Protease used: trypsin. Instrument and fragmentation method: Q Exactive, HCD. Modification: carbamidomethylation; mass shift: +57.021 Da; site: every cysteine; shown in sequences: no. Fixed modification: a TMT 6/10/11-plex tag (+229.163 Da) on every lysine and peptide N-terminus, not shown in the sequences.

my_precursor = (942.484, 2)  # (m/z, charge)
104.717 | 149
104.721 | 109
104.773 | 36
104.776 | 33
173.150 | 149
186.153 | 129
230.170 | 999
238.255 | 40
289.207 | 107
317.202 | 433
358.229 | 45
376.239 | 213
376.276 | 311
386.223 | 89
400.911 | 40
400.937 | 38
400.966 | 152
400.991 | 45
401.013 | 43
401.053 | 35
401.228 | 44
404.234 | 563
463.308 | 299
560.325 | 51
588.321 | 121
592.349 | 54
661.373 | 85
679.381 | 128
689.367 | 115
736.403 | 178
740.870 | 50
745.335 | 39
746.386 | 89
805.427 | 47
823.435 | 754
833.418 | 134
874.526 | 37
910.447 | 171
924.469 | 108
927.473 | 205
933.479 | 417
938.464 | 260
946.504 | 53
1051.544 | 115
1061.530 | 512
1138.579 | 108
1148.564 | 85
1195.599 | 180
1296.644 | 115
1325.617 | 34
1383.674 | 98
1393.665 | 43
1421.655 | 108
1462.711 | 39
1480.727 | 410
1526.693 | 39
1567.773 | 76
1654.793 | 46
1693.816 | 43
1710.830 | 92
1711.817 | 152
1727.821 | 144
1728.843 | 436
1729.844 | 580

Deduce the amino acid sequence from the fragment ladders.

The precursor m/z of 942.484 at charge 2+ translates to a neutral mass of 1882.953 Da.

Series: y; read from: C-terminus; start: water plus a proton (19.018):
y1 376.276: +357.258 = K(+229.16)
y2 463.308: +87.032 = S
y3 592.349: +129.041 = E
y4 679.381: +87.032 = S
y5 736.403: +57.022 = G
y6 823.435: +87.032 = S
y7 938.464: +115.029 = D
y8 1051.544: +113.080 = L/I
y9 1138.579: +87.035 = S
y10 1195.599: +57.020 = G
y11 1296.644: +101.045 = T
y12 1383.674: +87.030 = S
y13 1480.727: +97.053 = P
y14 1567.773: +87.046 = S
MH+ - last y ion: 316.19 = S with the terminal +229.16

For the b series, read from the N-terminus and start from a proton (1.007):
b1 317.202: +316.195 = S with the terminal +229.16
b2 404.234: +87.032 = S
b4 588.321: +184.087 = maybe P + S; order not shown
b5 689.367: +101.046 = T
b6 746.386: +57.019 = G
b7 833.418: +87.032 = S
b8 946.504: +113.086 = L/I
b9 1061.530: +115.026 = D
b10 1148.564: +87.034 = S
b 1421.655: +273.091 = residues left unassigned
End of the b ladder to MH+ - H2O: 444.30 = maybe K(+229.16) + S; order not shown

SSPSTGSLDSGSESK, calculated mass 1882.953 Da, is the peptide that was matched. Telling L from I takes more than these masses.

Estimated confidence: confident
What each peak is: y1 at 376.276, y2 at 463.308, y3 at 592.349, y4 at 679.381, y5 at 736.403, y6 at 823.435, y7 at 938.464, y8 at 1051.544, y9 at 1138.579, y10 at 1195.599, y11 at 1296.644, y12 at 1383.674, y13 at 1480.727, y13^2+ at 740.870, y14 at 1567.773, b1 at 317.202, b2 at 404.234, b4 at 588.321, b5 at 689.367, b6 at 746.386, b7 at 833.418, b8 at 946.504, b9 at 1061.530, b10 at 1148.564, b13 at 1421.655, y4-H2O at 661.373, y6-H2O at 805.427, y13-H2O at 1462.711, b2-H2O at 386.223, a1 at 289.207, a2 at 376.239, a4 at 560.325, a13 at 1393.665, prec-H2O^2+ at 933.479, intact tag at 230.170